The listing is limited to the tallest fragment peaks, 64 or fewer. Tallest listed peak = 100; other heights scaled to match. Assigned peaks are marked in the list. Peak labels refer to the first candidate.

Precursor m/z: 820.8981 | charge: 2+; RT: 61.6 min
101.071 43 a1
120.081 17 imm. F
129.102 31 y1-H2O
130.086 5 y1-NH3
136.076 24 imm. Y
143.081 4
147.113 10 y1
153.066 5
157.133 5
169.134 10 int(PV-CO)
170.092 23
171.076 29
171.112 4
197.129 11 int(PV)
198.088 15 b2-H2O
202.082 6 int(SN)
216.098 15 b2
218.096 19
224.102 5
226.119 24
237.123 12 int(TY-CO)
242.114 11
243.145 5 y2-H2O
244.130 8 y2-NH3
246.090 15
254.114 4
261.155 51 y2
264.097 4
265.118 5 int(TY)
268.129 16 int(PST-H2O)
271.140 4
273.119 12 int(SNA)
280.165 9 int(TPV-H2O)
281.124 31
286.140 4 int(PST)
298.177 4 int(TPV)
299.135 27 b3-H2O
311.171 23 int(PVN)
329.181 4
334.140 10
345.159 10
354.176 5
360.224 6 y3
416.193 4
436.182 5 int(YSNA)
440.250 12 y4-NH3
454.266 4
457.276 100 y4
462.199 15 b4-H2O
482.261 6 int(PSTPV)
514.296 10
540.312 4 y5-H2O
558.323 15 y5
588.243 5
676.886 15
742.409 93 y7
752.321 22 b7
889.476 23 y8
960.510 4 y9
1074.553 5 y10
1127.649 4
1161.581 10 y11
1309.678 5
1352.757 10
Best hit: [Carbamidomethyl]-ASTYSNAFPSTPVNK
P(correct): 70%
Measured neutral mass: 1639.782 Da

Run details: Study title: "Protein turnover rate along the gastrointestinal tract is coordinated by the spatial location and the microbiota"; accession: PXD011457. Sample from Mus musculus. Sample details: fraction: SAX fraction pH 11. The digesting enzyme was trypsin. Tandem mass spectra were obtained by HCD.